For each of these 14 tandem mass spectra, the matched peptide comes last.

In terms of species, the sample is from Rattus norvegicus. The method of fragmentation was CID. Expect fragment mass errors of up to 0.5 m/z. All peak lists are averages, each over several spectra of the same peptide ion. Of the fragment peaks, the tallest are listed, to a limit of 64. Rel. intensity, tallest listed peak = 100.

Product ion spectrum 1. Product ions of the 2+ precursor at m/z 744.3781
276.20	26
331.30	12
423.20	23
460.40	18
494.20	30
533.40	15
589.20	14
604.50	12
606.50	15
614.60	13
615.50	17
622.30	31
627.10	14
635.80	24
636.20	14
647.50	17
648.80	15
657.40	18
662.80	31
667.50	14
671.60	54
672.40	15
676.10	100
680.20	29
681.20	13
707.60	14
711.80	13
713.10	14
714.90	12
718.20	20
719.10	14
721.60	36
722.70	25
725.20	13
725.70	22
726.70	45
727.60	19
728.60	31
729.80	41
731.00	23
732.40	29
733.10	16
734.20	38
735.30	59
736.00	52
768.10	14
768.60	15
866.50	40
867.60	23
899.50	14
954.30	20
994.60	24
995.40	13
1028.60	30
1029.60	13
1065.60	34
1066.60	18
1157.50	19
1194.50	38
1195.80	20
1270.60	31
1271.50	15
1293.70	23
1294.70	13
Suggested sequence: HGVEAKNYEEIAK
Confidence in the match: secure
PTMs: none
Explained intensity: 49%
Cleavages seen: 11 of 12
Organism: Rattus norvegicus
What each peak is: y12++ at 676.10 | precursor-H2O++ at 735.30 | b12++ at 671.60 | y7+ at 866.50 | y10+ at 1194.50 | y9+ at 1065.60 | b6+ at 622.30 | b11+ at 1270.60 | b9+ at 1028.60 | b5+ at 494.20 | b3-H2O+ at 276.20 | y8+ at 994.60 | y11+ at 1293.70 | y7+ iso1 at 867.60 | b4+ at 423.20 | b10+ at 1157.50 | y9+ iso1 at 1066.60 | y4+ at 460.40 | y11++ at 647.50 | y9++ at 533.40 | b11+ iso1 at 1271.50 | y5+ at 589.20 | b8+ at 899.50 | y11+ iso1 at 1294.70 | y8+ iso1 at 995.40 | b9+ iso1 at 1029.60 | y3+ at 331.30

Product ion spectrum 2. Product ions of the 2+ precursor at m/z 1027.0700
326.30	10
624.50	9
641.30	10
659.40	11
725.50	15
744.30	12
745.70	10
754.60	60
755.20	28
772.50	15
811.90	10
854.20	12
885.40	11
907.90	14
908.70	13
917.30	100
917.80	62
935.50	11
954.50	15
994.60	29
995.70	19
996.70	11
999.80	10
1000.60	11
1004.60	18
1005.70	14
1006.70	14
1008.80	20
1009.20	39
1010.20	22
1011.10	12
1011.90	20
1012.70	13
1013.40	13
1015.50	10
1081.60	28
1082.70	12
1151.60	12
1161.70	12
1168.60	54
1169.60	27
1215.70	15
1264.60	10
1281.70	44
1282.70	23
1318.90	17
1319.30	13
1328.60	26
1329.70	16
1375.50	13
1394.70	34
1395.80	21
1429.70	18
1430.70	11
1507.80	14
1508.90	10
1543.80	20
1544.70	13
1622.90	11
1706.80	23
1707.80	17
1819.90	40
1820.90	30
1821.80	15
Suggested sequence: GYPIDILLSSRITNYLSK
Confidence in the match: secure
PTMs: none
Explained intensity: 62%
Cleavages seen: 14 of 17
Organism: Rattus norvegicus
What each peak is: y16++ at 917.30 | y13++ at 754.60 | y10+ at 1168.60 | y11+ at 1281.70 | b16+ at 1819.90 | y12+ at 1394.70 | b16+ iso1 at 1820.90 | y8+ at 994.60 | y9+ at 1081.60 | y10+ iso1 at 1169.60 | b12+ at 1328.60 | b15+ at 1706.80 | y11+ iso1 at 1282.70 | y12+ iso1 at 1395.80 | b14+ at 1543.80 | y8+ iso1 at 995.70 | b13+ at 1429.70 | b15+ iso1 at 1707.80 | b12+ iso1 at 1329.70 | b9-H2O+ at 954.50 | b11+ at 1215.70 | b7+ or b14++ at 772.50 | y13+ at 1507.80 | b14+ iso1 at 1544.70 | y9+ iso1 at 1082.70 | a7+ at 744.30 | b6+ at 659.40 | b8+ at 885.40 | b13+ iso1 at 1430.70 | y14+ at 1622.90 | b6-H2O+ at 641.30 | y14++ at 811.90 | y13+ iso1 at 1508.90 | y11-NH3+ at 1264.60

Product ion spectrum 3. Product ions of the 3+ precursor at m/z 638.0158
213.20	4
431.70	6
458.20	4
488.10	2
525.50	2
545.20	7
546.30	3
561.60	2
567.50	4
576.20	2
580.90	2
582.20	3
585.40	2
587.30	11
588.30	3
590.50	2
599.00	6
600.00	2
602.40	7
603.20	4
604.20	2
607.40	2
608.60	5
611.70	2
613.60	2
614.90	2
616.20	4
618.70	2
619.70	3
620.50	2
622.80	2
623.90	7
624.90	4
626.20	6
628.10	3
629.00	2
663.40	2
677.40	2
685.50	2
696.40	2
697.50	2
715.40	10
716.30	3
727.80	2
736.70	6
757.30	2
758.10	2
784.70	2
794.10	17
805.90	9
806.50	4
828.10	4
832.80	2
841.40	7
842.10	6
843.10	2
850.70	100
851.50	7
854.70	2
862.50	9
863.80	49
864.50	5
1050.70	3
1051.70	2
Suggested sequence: LVSQSFPHPGFNLDIIK
Confidence in the match: probable
PTMs: none
Explained intensity: 33%
Cleavages seen: 3 of 16
Organism: Rattus norvegicus
What each peak is: y15++ at 850.70 | y6+ at 715.40 | y7+ at 862.50 | b2+ at 213.20 | b10+ at 1050.70 | y6+ iso1 at 716.30 | b10+ iso1 at 1051.70

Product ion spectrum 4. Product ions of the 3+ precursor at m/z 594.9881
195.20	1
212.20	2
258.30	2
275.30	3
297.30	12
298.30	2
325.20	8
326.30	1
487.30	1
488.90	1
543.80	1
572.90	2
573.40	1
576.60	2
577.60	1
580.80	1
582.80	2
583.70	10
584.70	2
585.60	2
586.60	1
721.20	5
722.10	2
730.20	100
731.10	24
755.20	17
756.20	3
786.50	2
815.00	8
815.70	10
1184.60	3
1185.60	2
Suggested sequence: GPGLPLYTLHRSTDQK
Confidence in the match: probable
PTMs: none
Explained intensity: 66%
Cleavages seen: 3 of 15
Organism: Rattus norvegicus
What each peak is: y12++ at 730.20 | b14++ at 755.20 | a4+ at 297.30 | y14++ at 815.00 | b4+ at 325.20 | y12-H2O++ at 721.20 | y2+ at 275.30 | y2-NH3+ at 258.30

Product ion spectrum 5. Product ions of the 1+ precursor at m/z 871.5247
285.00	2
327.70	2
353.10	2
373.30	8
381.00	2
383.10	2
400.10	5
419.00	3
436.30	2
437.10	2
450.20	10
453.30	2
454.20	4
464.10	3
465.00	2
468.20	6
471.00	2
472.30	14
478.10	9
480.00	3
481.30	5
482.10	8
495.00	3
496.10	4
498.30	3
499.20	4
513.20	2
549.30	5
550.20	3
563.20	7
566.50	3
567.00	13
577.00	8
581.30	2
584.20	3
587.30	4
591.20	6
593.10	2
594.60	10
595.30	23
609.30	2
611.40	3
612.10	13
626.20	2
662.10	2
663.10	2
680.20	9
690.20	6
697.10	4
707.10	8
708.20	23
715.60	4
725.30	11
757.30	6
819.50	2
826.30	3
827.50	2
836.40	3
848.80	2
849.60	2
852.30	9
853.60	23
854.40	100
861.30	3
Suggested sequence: NGLDVLLK
Confidence in the match: secure
PTMs: none
Explained intensity: 33%
Cleavages seen: 4 of 7
Organism: Rattus norvegicus
What each peak is: precursor-NH3+ at 854.40 | y4+ at 472.30 | b6+ at 612.10 | b7+ at 725.30 | y3+ at 373.30

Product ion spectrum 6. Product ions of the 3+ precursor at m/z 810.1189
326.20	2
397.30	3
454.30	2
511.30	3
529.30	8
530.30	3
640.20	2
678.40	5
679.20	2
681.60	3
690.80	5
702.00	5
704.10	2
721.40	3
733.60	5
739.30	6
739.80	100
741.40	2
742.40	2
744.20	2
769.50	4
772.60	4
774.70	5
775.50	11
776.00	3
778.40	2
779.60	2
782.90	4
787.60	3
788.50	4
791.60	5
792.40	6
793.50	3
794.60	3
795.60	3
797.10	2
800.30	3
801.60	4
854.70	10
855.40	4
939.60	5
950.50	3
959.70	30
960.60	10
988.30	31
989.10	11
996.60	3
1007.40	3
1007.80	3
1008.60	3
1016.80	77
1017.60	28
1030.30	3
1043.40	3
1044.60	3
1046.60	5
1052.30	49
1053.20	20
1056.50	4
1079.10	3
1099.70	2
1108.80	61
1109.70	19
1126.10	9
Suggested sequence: LVLAGGPLGIMQAVLDHTIPYLH
Confidence in the match: secure
PTMs: none
Explained intensity: 60%
Cleavages seen: 10 of 22
Organism: Rattus norvegicus
What each peak is: y21+++ at 739.80 | y19++ at 1016.80 | y21++ or y9+ at 1108.80 | y20++ at 1052.30 | y18++ at 988.30 | y17++ at 959.70 | y15++ at 854.70 | y4+ at 529.30 | y13++ at 769.50 | b4+ at 397.30 | y4+ iso1 at 530.30 | b8+ at 721.40 | b9+ at 778.40 | b3+ at 326.20 | y12++ at 704.10 | b5+ at 454.30

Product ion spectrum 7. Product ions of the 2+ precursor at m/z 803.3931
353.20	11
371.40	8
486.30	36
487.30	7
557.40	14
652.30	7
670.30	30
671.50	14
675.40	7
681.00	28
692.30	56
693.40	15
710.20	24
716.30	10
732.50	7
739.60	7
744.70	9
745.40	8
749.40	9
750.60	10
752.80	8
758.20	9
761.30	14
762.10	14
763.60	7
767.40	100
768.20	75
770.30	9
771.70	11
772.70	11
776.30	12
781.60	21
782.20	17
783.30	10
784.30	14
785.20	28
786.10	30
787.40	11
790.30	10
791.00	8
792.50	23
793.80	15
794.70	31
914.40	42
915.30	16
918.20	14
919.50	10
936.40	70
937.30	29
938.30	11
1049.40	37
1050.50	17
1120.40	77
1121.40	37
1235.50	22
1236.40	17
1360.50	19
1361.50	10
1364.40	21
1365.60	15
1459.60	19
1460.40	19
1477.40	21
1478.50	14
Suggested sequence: KLEDAIEDC(+57.02)TNAVK
Confidence in the match: secure
PTMs: carbamidomethylation on C9
Explained intensity: 51%
Cleavages seen: 9 of 13
What each peak is: y10+ at 1120.40 | y8+ at 936.40 | y6+ at 692.30 | b8+ at 914.40 | y10+ iso1 at 1121.40 | y9+ at 1049.40 | b4+ at 486.30 | precursor-H2O++ at 794.70 | b6+ at 670.30 | y8+ iso1 at 937.30 | y11+ at 1235.50 | y12+ at 1364.40 | b12+ at 1360.50 | b13+ iso1 at 1460.40 | b13+ at 1459.60 | y9+ iso1 at 1050.50 | y11+ iso1 at 1236.40 | b8+ iso1 at 915.30 | y12+ iso1 at 1365.60 | y6+ iso1 at 693.40 | b3-H2O+ at 353.20 | b12+ iso1 at 1361.50 | y7-NH3+ at 790.30 | b6-H2O+ at 652.30 | y6-NH3+ at 675.40 | b4+ iso1 at 487.30 | y13++ at 739.60

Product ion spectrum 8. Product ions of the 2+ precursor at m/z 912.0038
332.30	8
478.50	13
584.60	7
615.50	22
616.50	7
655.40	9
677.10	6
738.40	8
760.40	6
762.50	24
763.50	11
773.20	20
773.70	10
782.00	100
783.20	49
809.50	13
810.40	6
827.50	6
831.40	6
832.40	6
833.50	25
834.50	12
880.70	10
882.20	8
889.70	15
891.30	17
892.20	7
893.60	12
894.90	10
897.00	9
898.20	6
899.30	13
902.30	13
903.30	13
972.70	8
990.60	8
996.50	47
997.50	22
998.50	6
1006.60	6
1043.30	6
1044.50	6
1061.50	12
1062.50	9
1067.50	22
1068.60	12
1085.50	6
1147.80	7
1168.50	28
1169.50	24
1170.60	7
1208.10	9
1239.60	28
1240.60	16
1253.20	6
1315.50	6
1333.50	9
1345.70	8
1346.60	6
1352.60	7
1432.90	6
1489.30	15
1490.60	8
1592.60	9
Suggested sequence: LFPLLATAYAFHFVGR
Confidence in the match: secure
PTMs: none
Explained intensity: 59%
Cleavages seen: 10 of 15
Organism: Rattus norvegicus
What each peak is: y14++ at 782.00 | y8+ at 996.50 | y10+ at 1168.50 | y11+ at 1239.60 | y7+ at 833.50 | y10+ iso1 at 1169.50 | y6+ at 762.50 | y5+ at 615.50 | y9+ at 1067.50 | y8+ iso1 at 997.50 | y11+ iso1 at 1240.60 | y4+ at 478.50 | b8-H2O+ at 809.50 | b10+ at 1061.50 | y7+ iso1 at 834.50 | y9+ iso1 at 1068.60 | y6+ iso1 at 763.50 | b6+ at 655.40 | b10+ iso1 at 1062.50 | b9+ at 990.60 | b12+ at 1345.70 | b9-H2O+ at 972.70 | b7-H2O+ at 738.40 | y12+ at 1352.60 | y5+ iso1 at 616.50 | y12++ at 677.10 | b12+ iso1 at 1346.60 | b8+ at 827.50 | b8-H2O+ iso1 at 810.40

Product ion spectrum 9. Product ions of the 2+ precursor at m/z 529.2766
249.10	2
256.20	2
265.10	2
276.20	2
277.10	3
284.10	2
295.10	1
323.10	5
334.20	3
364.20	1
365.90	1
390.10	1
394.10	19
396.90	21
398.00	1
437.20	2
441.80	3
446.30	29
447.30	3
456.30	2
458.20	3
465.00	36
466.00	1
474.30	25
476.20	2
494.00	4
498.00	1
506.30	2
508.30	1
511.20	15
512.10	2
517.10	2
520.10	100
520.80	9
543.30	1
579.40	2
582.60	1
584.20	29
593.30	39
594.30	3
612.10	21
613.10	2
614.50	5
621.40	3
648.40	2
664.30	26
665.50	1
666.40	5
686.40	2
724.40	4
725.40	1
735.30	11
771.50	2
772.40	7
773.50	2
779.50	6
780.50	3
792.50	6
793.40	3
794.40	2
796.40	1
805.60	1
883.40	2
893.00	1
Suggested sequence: KGHAAM(+15.99)DIAK
Confidence in the match: probable
PTMs: oxidation on M6
Explained intensity: 63%
Cleavages seen: 4 of 9
What each peak is: precursor-H2O++ at 520.10 | y5+ at 593.30 | b5+ or y9++ at 465.00 | a6+ at 584.20 | y4+ at 446.30 | y6+ at 664.30 | b6+ at 612.10 | b4+ at 394.10 | y7+ at 735.30 | b3+ at 323.10 | b6+ iso1 at 613.10

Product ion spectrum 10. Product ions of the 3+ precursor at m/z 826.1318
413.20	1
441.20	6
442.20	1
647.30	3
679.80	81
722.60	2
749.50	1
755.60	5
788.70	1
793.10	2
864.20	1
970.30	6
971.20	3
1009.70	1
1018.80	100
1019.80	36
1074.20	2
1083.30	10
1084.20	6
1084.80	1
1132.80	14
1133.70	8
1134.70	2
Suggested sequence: IVVEPPDAAPFTVVLLAPSRQEK
Confidence in the match: probable
PTMs: none
Explained intensity: 78%
Cleavages seen: 5 of 22
Organism: Rattus norvegicus
What each peak is: y19++ at 1018.80 | y19+++ at 679.80 | y21++ at 1132.80 | y20++ at 1083.30 | y18++ at 970.30 | b4+ at 441.20 | y21+++ at 755.60 | y5+ at 647.30 | y20-H2O++ at 1074.20 | b4+ iso1 at 442.20

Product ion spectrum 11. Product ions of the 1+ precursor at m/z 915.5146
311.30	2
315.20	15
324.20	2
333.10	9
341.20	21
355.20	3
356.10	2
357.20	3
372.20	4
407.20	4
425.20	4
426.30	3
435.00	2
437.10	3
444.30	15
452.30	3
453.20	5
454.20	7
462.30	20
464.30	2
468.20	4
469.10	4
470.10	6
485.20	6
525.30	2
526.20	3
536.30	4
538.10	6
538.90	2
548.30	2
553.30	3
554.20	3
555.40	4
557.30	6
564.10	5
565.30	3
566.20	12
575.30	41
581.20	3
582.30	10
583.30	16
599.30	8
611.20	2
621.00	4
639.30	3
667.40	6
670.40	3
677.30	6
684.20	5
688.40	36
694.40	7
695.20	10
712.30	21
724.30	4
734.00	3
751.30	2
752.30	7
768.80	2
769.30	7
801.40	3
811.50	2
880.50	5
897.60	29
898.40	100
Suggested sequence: NIILEEGK
Confidence in the match: secure
PTMs: none
Explained intensity: 51%
Cleavages seen: 5 of 7
Organism: Rattus norvegicus
What each peak is: precursor-NH3+ at 898.40 | y5+ at 575.30 | y6+ at 688.40 | b6+ at 712.30 | b3+ at 341.20 | y4+ at 462.30 | b5+ at 583.30 | y3-H2O+ at 315.20 | y3+ at 333.10 | b3-NH3+ at 324.20

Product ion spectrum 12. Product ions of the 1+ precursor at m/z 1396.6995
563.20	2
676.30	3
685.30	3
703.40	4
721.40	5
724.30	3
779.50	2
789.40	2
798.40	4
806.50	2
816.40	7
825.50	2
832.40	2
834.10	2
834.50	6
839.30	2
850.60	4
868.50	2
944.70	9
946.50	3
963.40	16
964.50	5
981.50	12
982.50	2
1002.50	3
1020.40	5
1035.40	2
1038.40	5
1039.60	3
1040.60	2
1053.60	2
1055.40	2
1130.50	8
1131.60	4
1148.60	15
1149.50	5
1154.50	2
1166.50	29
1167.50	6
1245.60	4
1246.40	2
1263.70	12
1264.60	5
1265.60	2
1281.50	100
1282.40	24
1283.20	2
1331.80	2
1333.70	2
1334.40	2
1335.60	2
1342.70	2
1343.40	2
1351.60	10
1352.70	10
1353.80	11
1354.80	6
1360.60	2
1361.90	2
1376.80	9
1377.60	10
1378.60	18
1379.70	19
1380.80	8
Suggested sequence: LELTTYLFGQDP
Confidence in the match: secure
PTMs: none
Explained intensity: 59%
Cleavages seen: 3 of 11
Organism: Rattus norvegicus
What each peak is: b11+ at 1281.50 | b10+ at 1166.50 | b11+ iso1 at 1282.40 | precursor-NH3+ at 1379.70 | precursor-H2O+ at 1378.60 | b8-H2O+ at 963.40 | b10-H2O+ at 1148.60 | b8+ at 981.50 | b11-H2O+ at 1263.70 | b7-H2O+ at 816.40 | b10+ iso1 at 1167.50 | b11-H2O+ iso1 at 1264.60 | b8-H2O+ iso1 at 964.50 | b10-H2O+ iso1 at 1149.50 | b8+ iso1 at 982.50

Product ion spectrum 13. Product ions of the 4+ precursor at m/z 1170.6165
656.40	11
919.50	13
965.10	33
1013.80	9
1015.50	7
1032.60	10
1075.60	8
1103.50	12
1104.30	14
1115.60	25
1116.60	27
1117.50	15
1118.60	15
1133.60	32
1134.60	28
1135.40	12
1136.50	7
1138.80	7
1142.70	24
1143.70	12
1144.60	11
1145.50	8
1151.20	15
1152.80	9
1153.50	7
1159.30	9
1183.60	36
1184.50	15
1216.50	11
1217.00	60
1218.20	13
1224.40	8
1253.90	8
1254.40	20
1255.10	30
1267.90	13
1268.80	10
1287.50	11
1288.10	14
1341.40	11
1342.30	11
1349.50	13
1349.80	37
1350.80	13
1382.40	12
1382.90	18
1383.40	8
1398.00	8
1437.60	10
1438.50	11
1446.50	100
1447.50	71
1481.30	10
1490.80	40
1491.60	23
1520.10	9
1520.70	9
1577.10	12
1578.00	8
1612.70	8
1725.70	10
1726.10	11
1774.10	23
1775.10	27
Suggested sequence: LPPLNVGEVLTPPEANFPIFSLPNC(+57.02)NRPPQPEIRPFPQTASK
Confidence in the match: secure
PTMs: carbamidomethylation on C25
Explained intensity: 45%
Cleavages seen: 15 of 41
Organism: Rattus norvegicus
What each peak is: y25++ at 1446.50 | y32+++ at 1217.00 | y40+++ at 1490.80 | y36+++ at 1349.80 | b11+ at 1133.60 | b11+ iso1 at 1134.60 | b11-NH3+ at 1116.60 | b11-H2O+ at 1115.60 | y31++ at 1774.10 | b11-NH3+ iso1 at 1117.50 | y22++ at 1267.90 | b9+ at 919.50 | y27++ at 1577.10 | y34+++ at 1287.50 | y23++ at 1341.40 | b10+ at 1032.60 | y30++ at 1725.70 | y26++ at 1520.10 | y28++ at 1612.70 | y28+++ at 1075.60 | y24++ at 1398.00 | y21++ at 1224.40 | b10-NH3+ at 1015.50

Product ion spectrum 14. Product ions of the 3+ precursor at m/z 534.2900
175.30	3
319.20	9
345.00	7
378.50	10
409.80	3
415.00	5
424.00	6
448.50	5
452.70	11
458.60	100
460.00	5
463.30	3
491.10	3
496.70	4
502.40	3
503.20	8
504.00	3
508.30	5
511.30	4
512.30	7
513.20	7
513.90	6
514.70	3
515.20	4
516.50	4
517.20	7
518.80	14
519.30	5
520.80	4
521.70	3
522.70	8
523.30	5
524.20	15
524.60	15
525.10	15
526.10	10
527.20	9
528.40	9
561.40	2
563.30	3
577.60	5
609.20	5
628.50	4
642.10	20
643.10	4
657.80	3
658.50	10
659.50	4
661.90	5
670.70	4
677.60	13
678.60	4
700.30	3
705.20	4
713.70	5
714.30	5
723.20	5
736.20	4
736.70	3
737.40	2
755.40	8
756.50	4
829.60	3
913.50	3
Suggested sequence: IDRFRASPPLEGSR
Confidence in the match: secure
PTMs: none
Explained intensity: 39%
Cleavages seen: 7 of 13
Organism: Rattus norvegicus
What each peak is: y12+++ at 458.60 | b11++ at 642.10 | y7++ at 378.50 | y6+ at 658.50 | y3+ at 319.20 | precursor-H2O+++ at 528.40 | y7+ at 755.40 | b7++ at 424.00 | y7+ iso1 at 756.50 | y6+ iso1 at 659.50 | y9+ at 913.50 | y1+ at 175.30 | y5+ at 561.40